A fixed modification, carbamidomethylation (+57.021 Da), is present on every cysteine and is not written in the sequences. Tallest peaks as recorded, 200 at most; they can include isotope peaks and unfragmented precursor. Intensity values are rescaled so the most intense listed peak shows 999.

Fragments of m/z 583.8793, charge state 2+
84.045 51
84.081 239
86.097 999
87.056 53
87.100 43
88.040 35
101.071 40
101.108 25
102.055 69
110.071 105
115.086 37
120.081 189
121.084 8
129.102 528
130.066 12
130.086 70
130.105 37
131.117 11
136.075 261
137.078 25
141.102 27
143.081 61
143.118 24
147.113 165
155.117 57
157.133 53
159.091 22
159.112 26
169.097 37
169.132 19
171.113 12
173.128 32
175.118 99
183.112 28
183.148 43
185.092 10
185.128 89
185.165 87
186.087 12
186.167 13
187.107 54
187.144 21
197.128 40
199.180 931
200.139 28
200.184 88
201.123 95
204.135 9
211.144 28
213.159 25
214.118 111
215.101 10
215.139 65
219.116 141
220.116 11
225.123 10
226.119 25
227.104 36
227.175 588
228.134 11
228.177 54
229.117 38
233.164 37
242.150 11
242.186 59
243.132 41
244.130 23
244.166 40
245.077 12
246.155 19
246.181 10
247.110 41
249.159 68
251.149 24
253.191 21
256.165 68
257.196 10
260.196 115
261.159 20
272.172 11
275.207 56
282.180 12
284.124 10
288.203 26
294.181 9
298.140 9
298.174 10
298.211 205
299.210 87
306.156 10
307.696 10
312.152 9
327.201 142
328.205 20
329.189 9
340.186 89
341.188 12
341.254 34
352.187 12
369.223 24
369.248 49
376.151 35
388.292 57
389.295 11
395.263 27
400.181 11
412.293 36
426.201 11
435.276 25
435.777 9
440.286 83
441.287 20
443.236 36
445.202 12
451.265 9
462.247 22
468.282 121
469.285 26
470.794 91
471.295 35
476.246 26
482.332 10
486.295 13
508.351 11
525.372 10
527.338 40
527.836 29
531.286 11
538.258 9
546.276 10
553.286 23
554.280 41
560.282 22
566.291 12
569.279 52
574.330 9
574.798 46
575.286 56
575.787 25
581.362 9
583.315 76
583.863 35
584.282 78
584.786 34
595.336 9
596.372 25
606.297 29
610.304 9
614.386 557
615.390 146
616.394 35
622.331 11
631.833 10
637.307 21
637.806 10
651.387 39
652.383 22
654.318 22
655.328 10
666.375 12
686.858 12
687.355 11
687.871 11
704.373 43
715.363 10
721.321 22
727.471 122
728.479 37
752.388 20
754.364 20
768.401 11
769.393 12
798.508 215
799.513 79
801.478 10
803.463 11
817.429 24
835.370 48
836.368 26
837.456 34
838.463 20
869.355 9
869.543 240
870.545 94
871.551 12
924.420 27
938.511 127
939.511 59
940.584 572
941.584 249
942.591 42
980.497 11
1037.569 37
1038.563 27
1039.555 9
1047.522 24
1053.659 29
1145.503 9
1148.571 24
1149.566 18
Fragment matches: 84.045 = immonium E-H2O; 84.081 = immonium K-NH3; 86.097 = immonium L/I; 87.100 = immonium L/I isotope; 101.108 = immonium K; 102.055 = immonium E; 115.086 = internal AA-CO; 129.102 = y1-H2O; 130.086 = y1-NH3; 130.105 = y1-H2O isotope; 143.081 = internal AA; 147.113 = y1; 157.133 = internal LA-CO; 183.148 = internal IP-CO; 185.128 = internal LA; 199.180 = a2; 200.184 = a2 isotope; 211.144 = internal IP; 214.118 = internal AAA; 215.139 = internal EL-CO; 225.123 = internal EL-H2O; 227.104 = internal PE; 227.175 = b2; 228.177 = b2 isotope; 242.186 = internal LK; 243.132 = internal EL; 256.165 = internal LAA; 257.196 = y2-H2O; 275.207 = y2; 282.180 = internal AIP; 298.211 = b3; 307.696 = y5^2+; 327.201 = internal LAAA; 328.205 = internal LAAA isotope; 340.186 = internal IPE; 341.188 = internal IPE isotope; 341.254 = a4; 369.248 = b4; 388.292 = y3; 389.295 = y3 isotope; 412.293 = a5; 435.276 = y8^2+; 435.777 = y8^2+ isotope; 440.286 = b5; 441.287 = b5 isotope; 468.282 = internal PELK; 469.285 = internal PELK isotope; 470.794 = y9^2+; 471.295 = y9^2+ isotope; 527.338 = y10^2+; 527.836 = y10^2+ isotope; 596.372 = y5-H2O; 614.386 = y5; 615.390 = y5 isotope; 616.394 = y5 2nd isotope; 727.471 = y6; 728.479 = y6 isotope; 798.508 = y7; 799.513 = y7 isotope; 869.543 = y8; 870.545 = y8 isotope; 871.551 = y8 2nd isotope; 940.584 = y9; 941.584 = y9 isotope; 942.591 = y9 2nd isotope; 1053.659 = y10
Candidate peptides:
* LLAAAIPELKK	firm, 99%
Modified residues: none | Formula: C55H99N13O14 | Precursor error: +0.5 ppm | Matched intensity: 67% | Backbone bonds with an ion: 9 of 10 | From protein: Malate dehydrogenase (A0A7M7Q803) | Organism: Nasonia vitripennis | Measured neutral mass: 1165.744 Da
Further peaks fit a co-eluting peptide: IFAKDELVNDYNGPR (3+), giving 175.118 = y1; 261.159 = b2; 272.172 = y2; 443.236 = y4; 606.297 = y5; 721.321 = y6; 835.370 = y7; 1047.522 = y9

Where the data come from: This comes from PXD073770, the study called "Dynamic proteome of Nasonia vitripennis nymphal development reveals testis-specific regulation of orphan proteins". The sample was taken from Nasonia vitripennis. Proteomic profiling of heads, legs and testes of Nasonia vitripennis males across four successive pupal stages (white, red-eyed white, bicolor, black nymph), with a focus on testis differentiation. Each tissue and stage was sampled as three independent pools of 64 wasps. Proteins were subjected to digestion with trypsin. Data were collected on Q Exactive HF.